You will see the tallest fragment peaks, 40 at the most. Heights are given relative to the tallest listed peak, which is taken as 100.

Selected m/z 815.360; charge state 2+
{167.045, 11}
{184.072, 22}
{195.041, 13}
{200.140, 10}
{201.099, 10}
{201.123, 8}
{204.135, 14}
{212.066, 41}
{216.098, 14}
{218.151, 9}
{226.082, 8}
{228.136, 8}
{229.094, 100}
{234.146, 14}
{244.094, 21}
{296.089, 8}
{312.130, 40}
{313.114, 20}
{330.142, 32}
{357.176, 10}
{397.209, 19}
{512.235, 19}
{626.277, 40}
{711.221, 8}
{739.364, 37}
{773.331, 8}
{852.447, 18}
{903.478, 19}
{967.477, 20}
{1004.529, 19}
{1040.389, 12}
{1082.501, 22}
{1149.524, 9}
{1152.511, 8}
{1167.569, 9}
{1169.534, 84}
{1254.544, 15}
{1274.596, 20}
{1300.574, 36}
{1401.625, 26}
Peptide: NNTMSDDILNDYSK (confidence 0.99)
Mods: none
Elemental formula: C66H104N18O28S
Monoisotopic mass: 1628.6988 Da
Intensity explained: 72%
Order not shown by the fragments: S13-K14
Peak assignments: b2 at 229.094, y10 at 1169.534, b2-NH3 at 212.066, y5 at 626.277, b3-H2O at 312.130, y6 at 739.364, y11 at 1300.574, b3 at 330.142, y12 at 1401.625, y9 at 1082.501, y8 at 967.477, b3-NH3 at 313.114, y4 at 512.235, y3 at 397.209, y7 at 852.447, y2 at 234.146, internal-NT at 216.098, internal-LN-CO at 200.140, a2 at 201.099, y10-NH3 at 1152.511, internal-LN at 228.136

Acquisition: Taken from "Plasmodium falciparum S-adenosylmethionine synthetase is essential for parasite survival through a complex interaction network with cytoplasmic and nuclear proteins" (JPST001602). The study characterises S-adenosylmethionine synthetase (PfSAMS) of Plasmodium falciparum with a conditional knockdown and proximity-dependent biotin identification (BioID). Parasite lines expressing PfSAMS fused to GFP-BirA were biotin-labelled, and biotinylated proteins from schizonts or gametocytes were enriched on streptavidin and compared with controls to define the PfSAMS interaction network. Sample conditions: organism: Plasmodium falciparum; strain: NF54; extract: streptavidin pull-down of biotinylated proteins; method: nanoLC-MS/MS Orbitrap Exploris 480 DDA positive mode. Proteolysis was carried out with trypsin. Spectra were acquired by HCD fragmentation.